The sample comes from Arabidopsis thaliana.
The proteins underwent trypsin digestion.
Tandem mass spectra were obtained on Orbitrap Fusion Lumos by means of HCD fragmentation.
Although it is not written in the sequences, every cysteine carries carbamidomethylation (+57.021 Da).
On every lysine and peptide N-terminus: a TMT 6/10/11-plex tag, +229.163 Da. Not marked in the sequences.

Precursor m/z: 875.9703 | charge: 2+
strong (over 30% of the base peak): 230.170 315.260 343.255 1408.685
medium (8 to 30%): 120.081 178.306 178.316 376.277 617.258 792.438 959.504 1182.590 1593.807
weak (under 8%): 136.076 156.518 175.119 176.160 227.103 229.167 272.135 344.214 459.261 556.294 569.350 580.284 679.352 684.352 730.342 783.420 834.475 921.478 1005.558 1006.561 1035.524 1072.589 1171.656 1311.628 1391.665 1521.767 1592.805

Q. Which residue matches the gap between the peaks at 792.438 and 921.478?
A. The gap is 129.040, which matches glutamate (E), residue mass 129.043.

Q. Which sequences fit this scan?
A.
#1 IPEFNELVYQNR 99%

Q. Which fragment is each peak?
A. y1 at 175.119; y4 at 580.284; y5 at 679.352; y6 at 792.438; y7 at 921.478; y8 at 1035.524; y9 at 1182.590; y10 at 1311.628; y11 at 1408.685; b1 at 343.255; b3 at 569.350; b6 at 959.504; b7 at 1072.589; b8 at 1171.656; y2-NH3 at 272.135; y11-NH3 at 1391.665; a1 at 315.260; internal PE at 227.103; internal PEFNE at 617.258; internal PEFNEL at 730.342; Imm-F at 120.081; Imm-Y at 136.076; intact tag at 230.170

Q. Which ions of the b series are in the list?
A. b1, b3, b6, b7 and b8.

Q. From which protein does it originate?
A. Glutamate synthase 1 [NADH], chloroplastic (GLT1, Q9LV03), residues 1766 to 1777 (shared; other genes: 3).

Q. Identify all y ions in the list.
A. y1, y4, y5, y6, y7, y8, y9, y10 and y11.